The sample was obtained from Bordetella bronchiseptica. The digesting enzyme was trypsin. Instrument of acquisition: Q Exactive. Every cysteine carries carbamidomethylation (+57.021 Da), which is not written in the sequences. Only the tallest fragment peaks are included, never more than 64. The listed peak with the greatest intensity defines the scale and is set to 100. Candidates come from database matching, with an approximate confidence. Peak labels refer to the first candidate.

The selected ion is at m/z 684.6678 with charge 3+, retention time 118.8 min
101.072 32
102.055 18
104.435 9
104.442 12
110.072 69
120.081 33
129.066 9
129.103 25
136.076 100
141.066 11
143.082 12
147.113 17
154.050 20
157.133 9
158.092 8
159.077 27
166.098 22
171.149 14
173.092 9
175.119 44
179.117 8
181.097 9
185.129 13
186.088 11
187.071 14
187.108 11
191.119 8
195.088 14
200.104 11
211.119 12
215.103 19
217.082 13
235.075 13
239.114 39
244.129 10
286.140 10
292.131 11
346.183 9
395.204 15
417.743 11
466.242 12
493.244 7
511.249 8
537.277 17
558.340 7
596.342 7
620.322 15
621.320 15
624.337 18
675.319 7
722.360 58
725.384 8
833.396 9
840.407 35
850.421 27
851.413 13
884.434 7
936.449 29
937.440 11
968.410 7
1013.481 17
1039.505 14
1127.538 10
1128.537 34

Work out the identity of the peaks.
Y immonium 136.076, y(7) 722.360, y(1) 175.119, b(9) 840.407, Q immonium 101.072, y(8) 850.421, b(7) 624.337, y(5) 537.277, y(9) 1013.481, y(3) 395.204, b(11) 1039.505, y(4) 466.242, internal-AAG 200.104, internal-AGY 292.131, y(8)-NH3 833.396, y(1)-NH3 158.092, b(8) 725.384, b(6) 511.249, b(6)-H2O 493.244, a(7) 596.342

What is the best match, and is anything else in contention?
PPGASTITDAQYQGQAAGYR - 99%

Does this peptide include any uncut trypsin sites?
None were missed.

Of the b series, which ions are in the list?
b6, b7, b8, b9 and b11.